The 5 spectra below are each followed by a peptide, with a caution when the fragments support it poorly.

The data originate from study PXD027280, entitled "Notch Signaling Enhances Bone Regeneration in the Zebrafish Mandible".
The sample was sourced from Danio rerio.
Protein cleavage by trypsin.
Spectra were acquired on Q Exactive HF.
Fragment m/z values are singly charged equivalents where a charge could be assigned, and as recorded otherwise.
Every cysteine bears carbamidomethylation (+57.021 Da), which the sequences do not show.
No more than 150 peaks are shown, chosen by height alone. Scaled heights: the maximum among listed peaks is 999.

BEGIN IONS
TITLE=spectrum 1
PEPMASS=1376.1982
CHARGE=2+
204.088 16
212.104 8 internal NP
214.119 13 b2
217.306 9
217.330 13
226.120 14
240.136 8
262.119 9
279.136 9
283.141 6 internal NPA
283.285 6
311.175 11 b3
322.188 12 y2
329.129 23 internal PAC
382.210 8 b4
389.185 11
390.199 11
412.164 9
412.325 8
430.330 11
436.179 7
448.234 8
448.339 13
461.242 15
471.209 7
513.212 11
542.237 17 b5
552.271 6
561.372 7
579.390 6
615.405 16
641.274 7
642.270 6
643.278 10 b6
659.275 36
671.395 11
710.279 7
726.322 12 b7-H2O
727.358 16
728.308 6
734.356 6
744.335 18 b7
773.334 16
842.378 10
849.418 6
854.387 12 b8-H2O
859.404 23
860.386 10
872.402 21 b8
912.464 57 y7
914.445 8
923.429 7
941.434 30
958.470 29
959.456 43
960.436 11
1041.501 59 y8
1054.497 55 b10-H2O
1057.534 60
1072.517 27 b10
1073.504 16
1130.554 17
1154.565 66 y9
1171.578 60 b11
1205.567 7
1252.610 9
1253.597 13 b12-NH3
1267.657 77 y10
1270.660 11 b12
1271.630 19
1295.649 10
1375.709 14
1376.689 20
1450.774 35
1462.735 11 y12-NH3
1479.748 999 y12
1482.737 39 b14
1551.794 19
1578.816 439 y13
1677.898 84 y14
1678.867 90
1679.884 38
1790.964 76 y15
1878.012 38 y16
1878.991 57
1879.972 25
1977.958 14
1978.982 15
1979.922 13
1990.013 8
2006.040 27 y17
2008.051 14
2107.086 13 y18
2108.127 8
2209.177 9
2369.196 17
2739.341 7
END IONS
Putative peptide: VNPACTTQSLVVPDLIEGQEYLFR at M+2 (near certain, 99%)
Modified residues: only the fixed ones; Cleavages seen: 16 of 23; Source protein: Titin isoform X1 (ttn.1, A0AC58GHJ4); Stretches of unproven order: V1-N2, P13-D14, G18-L22, F23-R24

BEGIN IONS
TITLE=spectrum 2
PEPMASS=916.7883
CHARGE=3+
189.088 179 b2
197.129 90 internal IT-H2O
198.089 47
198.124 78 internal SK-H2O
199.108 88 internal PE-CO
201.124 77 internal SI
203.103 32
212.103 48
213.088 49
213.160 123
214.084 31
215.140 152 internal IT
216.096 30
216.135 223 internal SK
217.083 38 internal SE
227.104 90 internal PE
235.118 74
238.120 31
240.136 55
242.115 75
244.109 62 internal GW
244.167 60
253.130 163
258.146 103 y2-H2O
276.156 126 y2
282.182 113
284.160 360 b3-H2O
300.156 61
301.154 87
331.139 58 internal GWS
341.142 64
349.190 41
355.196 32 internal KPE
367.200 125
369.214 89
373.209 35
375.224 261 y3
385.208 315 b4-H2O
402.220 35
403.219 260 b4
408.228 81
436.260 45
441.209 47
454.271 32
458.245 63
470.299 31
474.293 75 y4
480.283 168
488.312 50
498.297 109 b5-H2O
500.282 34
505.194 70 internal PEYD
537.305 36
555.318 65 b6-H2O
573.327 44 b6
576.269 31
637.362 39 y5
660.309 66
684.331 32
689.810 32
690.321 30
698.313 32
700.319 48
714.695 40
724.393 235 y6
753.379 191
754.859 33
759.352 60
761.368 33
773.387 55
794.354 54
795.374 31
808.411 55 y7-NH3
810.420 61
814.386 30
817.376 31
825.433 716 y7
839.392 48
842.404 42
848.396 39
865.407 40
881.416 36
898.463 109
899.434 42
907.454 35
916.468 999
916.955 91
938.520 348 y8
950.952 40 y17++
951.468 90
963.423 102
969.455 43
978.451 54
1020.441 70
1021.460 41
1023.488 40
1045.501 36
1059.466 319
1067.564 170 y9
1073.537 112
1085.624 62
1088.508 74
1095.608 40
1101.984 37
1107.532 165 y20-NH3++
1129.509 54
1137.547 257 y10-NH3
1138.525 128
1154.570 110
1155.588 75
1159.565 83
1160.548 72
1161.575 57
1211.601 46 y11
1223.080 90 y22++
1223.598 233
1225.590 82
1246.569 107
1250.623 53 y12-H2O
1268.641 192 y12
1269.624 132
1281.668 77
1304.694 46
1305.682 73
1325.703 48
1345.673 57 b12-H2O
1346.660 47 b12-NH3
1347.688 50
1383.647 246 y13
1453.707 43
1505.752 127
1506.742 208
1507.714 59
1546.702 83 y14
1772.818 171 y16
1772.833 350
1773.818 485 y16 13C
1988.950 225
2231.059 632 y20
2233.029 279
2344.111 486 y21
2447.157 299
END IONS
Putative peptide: TSITLGWSKPEYDGGSEITSYVVEK at M+2 (near certain, 99%)
Modified residues: none; Cleavages seen: 19 of 24; Source protein: Titin isoform X1 (ttn.1, A0AC58GHJ4); Stretches of unproven order: T1-S2, W7-S8, P10-E11, G15-S16, E24-K25

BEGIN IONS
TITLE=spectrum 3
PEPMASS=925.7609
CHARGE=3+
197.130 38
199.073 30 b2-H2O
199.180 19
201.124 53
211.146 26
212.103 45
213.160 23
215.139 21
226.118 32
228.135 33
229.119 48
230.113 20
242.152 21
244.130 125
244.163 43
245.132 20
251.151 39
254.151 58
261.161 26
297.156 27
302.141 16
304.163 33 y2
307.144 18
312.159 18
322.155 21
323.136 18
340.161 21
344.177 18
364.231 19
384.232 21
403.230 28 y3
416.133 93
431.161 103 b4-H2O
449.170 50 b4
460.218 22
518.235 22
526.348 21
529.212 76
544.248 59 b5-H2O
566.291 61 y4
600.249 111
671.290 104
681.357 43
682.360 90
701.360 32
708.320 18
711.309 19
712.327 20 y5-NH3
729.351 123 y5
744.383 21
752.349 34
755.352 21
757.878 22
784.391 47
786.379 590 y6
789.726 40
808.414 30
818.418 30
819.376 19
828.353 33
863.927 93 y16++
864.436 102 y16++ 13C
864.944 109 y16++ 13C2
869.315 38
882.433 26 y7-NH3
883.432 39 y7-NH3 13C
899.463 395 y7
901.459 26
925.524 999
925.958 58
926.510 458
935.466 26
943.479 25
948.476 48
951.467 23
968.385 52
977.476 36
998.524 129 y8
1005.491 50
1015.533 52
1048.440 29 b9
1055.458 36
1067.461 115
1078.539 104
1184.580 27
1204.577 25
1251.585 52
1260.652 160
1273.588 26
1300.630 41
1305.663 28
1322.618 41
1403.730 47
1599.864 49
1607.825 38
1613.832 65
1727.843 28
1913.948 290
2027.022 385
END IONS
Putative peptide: DTMTIGWNEPVSDGGSEVIGYYVER at M+1 (very likely, 90%)
Modified residues: none; Cleavages seen: 9 of 24; Source protein: Titin isoform X1 (ttn.1, A0AC58GHJ4); Stretches of unproven order: D1-T4, I5-E9, P10-E17, E24-R25

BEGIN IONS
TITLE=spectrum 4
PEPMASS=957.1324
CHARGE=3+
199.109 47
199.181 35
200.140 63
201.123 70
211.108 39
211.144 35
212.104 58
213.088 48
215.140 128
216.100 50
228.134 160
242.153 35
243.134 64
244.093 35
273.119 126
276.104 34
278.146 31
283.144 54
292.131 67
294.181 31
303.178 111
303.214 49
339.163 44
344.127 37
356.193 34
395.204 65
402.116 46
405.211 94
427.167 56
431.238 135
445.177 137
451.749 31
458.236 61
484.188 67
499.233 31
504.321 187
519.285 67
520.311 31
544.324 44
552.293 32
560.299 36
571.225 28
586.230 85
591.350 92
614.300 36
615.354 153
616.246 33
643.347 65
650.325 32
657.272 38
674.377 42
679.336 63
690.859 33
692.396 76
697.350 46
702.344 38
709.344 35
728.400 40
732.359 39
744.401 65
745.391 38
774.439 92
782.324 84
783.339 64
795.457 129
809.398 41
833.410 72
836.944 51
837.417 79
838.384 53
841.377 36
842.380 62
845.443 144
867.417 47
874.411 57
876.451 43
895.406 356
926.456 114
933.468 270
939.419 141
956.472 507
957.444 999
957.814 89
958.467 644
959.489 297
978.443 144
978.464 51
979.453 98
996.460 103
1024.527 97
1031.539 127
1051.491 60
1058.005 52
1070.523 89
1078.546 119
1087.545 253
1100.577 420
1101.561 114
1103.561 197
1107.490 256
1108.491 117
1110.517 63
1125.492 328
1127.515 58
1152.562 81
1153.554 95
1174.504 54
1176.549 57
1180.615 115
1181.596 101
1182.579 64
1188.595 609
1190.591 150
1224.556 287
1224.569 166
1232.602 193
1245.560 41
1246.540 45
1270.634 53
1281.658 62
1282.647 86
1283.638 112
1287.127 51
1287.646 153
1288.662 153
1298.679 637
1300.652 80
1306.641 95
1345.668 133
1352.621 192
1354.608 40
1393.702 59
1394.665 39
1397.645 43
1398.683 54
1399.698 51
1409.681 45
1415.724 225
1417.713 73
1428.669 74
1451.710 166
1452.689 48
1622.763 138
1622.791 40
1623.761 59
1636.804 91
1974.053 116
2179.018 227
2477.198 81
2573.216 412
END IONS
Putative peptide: unknown

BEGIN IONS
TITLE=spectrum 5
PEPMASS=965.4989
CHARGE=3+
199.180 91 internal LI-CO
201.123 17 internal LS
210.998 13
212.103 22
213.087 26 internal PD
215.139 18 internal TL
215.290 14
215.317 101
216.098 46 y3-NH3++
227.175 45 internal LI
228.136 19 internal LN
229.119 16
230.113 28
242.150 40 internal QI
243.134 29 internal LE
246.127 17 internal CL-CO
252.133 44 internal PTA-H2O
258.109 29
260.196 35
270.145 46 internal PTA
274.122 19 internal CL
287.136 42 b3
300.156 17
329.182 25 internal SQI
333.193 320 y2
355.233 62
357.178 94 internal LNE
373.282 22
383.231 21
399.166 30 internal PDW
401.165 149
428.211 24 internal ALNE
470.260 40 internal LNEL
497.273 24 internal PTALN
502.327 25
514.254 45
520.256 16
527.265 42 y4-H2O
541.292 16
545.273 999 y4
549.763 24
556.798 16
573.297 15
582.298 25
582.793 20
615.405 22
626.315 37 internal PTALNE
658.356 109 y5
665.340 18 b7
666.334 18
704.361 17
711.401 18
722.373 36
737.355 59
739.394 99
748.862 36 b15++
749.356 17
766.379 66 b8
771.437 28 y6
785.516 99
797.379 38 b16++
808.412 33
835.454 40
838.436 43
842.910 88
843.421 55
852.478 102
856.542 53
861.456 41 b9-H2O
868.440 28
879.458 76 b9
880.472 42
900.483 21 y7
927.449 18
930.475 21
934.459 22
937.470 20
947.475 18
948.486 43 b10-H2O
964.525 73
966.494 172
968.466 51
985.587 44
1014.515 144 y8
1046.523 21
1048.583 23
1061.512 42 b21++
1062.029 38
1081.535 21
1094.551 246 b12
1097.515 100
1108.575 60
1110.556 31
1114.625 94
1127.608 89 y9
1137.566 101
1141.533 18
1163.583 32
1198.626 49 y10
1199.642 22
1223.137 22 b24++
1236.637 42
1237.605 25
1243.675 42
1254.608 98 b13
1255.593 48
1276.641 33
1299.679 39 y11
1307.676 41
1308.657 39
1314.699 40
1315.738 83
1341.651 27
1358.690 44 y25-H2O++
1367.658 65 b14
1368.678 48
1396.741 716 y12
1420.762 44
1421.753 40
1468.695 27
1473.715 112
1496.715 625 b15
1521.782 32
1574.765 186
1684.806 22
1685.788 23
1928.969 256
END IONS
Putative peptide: ASQIGAHTLSGACLEPTALNELIPDWK at M+2 (near certain, 99%)
Modified residues: only the fixed ones; Cleavages seen: 18 of 26; Source protein: Electron transfer flavoprotein-ubiquinone oxidoreductase (etfdh, Q66I16); Stretches of unproven order: A1-Q3, I4-H7, S10-A12, W26-K27